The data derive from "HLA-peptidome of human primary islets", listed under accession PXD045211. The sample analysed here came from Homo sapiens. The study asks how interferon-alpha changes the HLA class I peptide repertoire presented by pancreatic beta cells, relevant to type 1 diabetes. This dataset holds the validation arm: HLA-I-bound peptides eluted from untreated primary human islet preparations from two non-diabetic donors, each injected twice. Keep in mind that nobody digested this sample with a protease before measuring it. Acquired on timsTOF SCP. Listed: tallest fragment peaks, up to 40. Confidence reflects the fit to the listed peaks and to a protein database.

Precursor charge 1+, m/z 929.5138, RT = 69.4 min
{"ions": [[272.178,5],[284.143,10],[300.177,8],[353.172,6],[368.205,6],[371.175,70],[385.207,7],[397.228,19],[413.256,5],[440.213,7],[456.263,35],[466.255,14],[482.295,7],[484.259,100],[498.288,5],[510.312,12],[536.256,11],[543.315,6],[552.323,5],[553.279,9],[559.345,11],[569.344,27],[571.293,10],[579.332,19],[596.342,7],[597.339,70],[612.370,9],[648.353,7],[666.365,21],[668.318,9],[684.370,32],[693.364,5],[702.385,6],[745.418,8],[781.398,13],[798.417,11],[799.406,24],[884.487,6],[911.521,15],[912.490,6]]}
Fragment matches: y5 559.35 | y6 +W 745.42 | b3 +SPW 371.18 | b4 +L 484.26 | b5 +L 597.34 | b6 +S 684.37 | b7 +N 798.42 | b4-H2O 466.26 | b5-H2O 579.33 | b6-H2O 666.37 | b7-NH3 781.40 | a4 456.26 | a5 569.34 | parent-NH3 912.49 | int(PW) 284.14 | int(PWL) 397.23 | int(WLL) 413.26 | int(PWLL) 510.31
Putative peptide: SPWLLSNL
ID confidence: very high
Mods: none
Calculated mass: 928.5018 Da
Error: +5.1 ppm
Explained intensity: 73%
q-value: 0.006
From protein: C-Jun-amino-terminal kinase-interacting protein 2 (MAPK8IP2, Q13387)
Location: 347-354
Observed mass: 928.507 Da
Residues whose order the peaks leave open: S1-P2